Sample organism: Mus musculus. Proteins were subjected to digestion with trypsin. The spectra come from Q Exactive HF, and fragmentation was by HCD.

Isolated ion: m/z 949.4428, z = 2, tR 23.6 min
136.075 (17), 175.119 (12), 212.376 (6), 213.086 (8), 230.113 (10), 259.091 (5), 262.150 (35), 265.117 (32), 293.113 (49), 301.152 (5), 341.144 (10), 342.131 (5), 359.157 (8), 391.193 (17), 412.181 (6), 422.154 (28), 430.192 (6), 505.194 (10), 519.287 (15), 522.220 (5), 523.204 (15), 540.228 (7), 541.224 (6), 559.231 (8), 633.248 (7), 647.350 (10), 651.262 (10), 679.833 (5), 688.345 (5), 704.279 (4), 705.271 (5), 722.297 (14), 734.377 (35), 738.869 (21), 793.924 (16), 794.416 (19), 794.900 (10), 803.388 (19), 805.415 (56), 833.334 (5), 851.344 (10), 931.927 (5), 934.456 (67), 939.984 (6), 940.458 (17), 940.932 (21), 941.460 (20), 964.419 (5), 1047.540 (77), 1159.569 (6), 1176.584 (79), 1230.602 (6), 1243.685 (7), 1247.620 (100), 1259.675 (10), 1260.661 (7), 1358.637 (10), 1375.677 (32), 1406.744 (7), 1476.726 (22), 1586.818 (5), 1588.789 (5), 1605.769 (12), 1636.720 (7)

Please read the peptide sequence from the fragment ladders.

The precursor has m/z 949.4428 and charge 2+, which gives a neutral mass of 1896.871 Da.

From a start of water plus a proton (19.018), the y ions read from the C-terminal end:
y1 175.119: +156.101 = R
y2 262.150: +87.031 = S
y3 391.193: +129.043 = E
y4 519.287: +128.094 = K
y5 647.350: +128.063 = Q
y6 734.377: +87.027 = S
y7 805.415: +71.038 = A
y8 934.456: +129.041 = E
y9 1047.540: +113.084 = L/I
y10 1176.584: +129.044 = E
y11 1247.620: +71.036 = A
y12 1375.677: +128.057 = Q
y13 1476.726: +101.049 = T
y14 1605.769: +129.043 = E
Taking the last y ion from MH+ leaves 292.11 = a gap that could be E + Y

b fragments, read from the N-terminus, starting with one proton (1.007):
b2 293.113: +292.106 = a gap that could be E + Y
b3 422.154: +129.041 = E
b4 523.204: +101.050 = T
b5 651.262: +128.058 = Q
b6 722.297: +71.035 = A
b7 851.344: +129.047 = E
b8 964.419: +113.075 = L/I
b ion 1636.720: +672.301 = unidentified residues
MH+ less water exceeds the last b ion by 243.15, corresponding to a gap that could be R + S

Putting the steps together: [gap 292.106]ETQAELEASQKESR. This is not a full sequence. Read L as L or I.

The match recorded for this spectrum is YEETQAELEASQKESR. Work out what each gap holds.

292.106: YE, 292.106 by calculation
Its calculated mass is 1896.870 Da, and the precursor gives 1896.871.

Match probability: 99%
Matched peaks: 136.075 -> imm. Y; 175.119 -> y1; 230.113 -> int TQ; 259.091 -> int EE; 262.150 -> y2; 265.117 -> a2; 293.113 -> b2; 301.152 -> int TQA; 341.144 -> int ETQ-H2O; 359.157 -> int ETQ; 391.193 -> y3; 422.154 -> b3; 430.192 -> int ETQA; 505.194 -> b4-H2O; 519.287 -> y4; 523.204 -> b4; 633.248 -> b5-H2O; 647.350 -> y5; 651.262 -> b5; 679.833 -> y12-NH3(2+); 688.345 -> y12(2+); 705.271 -> b6-NH3; 722.297 -> b6; 734.377 -> y6; 738.869 -> y13(2+); 803.388 -> y14(2+); 805.415 -> y7; 833.334 -> b7-H2O; 851.344 -> b7; 934.456 -> y8; 940.932 -> prec-NH3(2+); 964.419 -> b8; 1047.540 -> y9; 1176.584 -> y10; 1230.602 -> y11-NH3; 1247.620 -> y11; 1375.677 -> y12; 1476.726 -> y13; 1605.769 -> y14; 1636.720 -> b14